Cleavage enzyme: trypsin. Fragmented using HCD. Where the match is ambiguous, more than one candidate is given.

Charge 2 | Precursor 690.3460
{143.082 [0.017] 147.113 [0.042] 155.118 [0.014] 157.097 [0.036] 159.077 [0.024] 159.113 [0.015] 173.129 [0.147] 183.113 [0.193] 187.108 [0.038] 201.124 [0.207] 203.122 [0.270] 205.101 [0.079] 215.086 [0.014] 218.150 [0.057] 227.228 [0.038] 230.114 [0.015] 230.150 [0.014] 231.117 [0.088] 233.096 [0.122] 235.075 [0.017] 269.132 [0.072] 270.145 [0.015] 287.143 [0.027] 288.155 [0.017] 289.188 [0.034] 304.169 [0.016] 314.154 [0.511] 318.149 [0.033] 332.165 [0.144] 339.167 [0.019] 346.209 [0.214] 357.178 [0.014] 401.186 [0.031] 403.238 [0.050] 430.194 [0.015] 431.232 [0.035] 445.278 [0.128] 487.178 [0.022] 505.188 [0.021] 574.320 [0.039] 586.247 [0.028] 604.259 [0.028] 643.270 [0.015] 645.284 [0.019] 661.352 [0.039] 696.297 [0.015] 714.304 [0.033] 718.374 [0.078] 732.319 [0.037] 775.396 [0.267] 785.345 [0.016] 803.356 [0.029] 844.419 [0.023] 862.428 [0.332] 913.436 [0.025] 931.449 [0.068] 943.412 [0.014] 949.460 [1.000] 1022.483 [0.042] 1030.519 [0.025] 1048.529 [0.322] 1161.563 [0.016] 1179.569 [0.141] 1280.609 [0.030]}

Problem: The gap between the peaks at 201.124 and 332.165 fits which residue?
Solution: The distance between the peaks is 131.041, which fits the residue mass of methionine (M), 131.040.

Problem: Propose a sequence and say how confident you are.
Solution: VTMVSSGGSEVGAAK (99%)

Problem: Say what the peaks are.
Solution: int(AA) (143.082); y1 (147.113); int(VG) (157.097); int(VS-CO) (159.113); a2 (173.129); b2-H2O (183.113); int(VS) (187.108); b2 (201.124); int(MV-CO) (203.122); int(TM-CO) (205.101); int(TM-H2O) (215.086); y2 (218.150); int(MV) (231.117); int(TM) (233.096); y3 (289.188); a3 (304.169); b3-H2O (314.154); int(MVS) (318.149); b3 (332.165); y4 (346.209); int(EVGA) (357.178); a4 (403.238); b4 (431.232); y5 (445.278); y6 (574.320); y7 (661.352); y8 (718.374); y9 (775.396); y10-H2O (844.419); y10 (862.428); y11-H2O (931.449); y11 (949.460); y12-H2O (1030.519); y12 (1048.529); y13-H2O (1161.563); y13 (1179.569); y14 (1280.609)